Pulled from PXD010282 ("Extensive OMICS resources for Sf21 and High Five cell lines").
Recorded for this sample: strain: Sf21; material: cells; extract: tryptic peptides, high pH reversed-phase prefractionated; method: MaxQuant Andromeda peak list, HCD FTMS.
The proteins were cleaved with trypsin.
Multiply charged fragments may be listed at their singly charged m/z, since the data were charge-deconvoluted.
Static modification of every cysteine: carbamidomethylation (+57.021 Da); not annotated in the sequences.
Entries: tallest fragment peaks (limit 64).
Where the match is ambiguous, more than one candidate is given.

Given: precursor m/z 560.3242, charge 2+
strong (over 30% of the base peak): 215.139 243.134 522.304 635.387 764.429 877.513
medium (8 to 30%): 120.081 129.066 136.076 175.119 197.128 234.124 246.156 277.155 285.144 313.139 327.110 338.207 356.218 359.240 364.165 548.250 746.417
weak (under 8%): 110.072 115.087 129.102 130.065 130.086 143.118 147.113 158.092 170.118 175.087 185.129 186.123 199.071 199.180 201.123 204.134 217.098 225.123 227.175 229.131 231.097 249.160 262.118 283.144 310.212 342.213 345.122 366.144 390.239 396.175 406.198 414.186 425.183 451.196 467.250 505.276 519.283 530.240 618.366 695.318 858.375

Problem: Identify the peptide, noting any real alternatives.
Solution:
  EILELYLAR 99%

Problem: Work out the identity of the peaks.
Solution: 175.119 (y1+) | 246.156 (y2+) | 359.240 (y3+) | 522.304 (y4+) | 635.387 (y5+) | 764.429 (y6+) | 877.513 (y7+) | 243.134 (b2+) | 356.218 (b3+) | 158.092 (y1-NH3+) | 229.131 (y2-NH3+) | 342.213 (y3-NH3+) | 505.276 (y4-NH3+) | 618.366 (y5-NH3+) | 746.417 (y6-H2O+) | 225.123 (b2-H2O+) | 338.207 (b3-H2O+) | 467.250 (b4-H2O+) | 215.139 (a2+) | 185.129 (LA internal) | 199.180 (IL-CO internal) | 227.175 (IL internal) | 249.160 (LY-CO internal) | 277.155 (LY internal) | 390.239 (LYL internal) | 406.198 (ELY internal) | 519.283 (LELY internal) | 136.076 (Y immonium)

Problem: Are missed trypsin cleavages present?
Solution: There are none.

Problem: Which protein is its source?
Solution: ATP-dependent zinc metalloprotease YME1L (LOC118279743, A0A9R0E2W7, Spodoptera frugiperda), residues 471 to 479 (shared; other genes: 1).

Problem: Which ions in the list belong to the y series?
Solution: y1, y2, y3, y4, y5, y6 and y7.

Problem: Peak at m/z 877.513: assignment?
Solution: That's y7+ at m/z 877.513, in other words the last 7 residues (LELYLAR), charge 1+.